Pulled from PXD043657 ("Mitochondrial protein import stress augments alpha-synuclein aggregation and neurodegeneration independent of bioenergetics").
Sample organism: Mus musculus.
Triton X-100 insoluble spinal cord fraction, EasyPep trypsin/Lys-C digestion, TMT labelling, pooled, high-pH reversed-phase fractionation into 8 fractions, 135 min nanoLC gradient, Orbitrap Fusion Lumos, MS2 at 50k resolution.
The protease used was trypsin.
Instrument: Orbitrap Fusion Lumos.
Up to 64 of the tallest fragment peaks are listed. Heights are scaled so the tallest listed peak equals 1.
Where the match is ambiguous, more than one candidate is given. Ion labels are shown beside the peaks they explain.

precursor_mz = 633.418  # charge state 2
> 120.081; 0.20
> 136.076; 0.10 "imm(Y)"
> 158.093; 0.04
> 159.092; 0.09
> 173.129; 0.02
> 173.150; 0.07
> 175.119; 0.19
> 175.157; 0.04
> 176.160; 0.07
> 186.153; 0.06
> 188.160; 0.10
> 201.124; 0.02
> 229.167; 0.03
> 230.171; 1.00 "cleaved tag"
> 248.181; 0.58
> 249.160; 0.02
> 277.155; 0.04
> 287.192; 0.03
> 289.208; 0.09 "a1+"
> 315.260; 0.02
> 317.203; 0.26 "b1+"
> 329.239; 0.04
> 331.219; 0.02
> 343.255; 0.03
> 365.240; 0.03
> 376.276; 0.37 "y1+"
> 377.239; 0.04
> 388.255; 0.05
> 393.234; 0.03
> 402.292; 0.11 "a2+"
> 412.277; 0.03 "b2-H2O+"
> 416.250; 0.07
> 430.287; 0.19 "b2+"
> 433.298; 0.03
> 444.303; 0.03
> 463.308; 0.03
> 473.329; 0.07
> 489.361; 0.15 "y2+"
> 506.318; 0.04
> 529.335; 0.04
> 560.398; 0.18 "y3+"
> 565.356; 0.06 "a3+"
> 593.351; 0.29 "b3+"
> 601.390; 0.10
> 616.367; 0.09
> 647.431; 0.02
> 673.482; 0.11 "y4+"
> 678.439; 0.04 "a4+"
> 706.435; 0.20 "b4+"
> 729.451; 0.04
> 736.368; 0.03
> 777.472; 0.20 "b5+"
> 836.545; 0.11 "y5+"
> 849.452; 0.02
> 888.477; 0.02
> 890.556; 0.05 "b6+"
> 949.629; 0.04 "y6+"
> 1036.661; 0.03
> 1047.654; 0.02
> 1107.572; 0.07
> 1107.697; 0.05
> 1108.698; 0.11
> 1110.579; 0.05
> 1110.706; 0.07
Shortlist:
* (+229.16)-SIYLALK(+229.16)	fairly high
* (+229.16)-SLYLAIK(+229.16)	very low
PTMs: a TMT 6/10/11-plex tag on the N-terminus and a TMT 6/10/11-plex tag on K7
Chemical formula: C55[13C]8H106N10[15N]2O14
Explained intensity: 55%
Backbone bonds with an ion: 6 of 6
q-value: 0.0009
Precursor neutral mass: 1264.821 Da
Apparently also in the isolation window: (+229.16)-WISIMTER (2+, m/z 632.85): 175.12 = y1+, 529.34 = b2+, 616.37 = b3+, 729.45 = b4+, 736.37 = y6+, 849.45 = y7+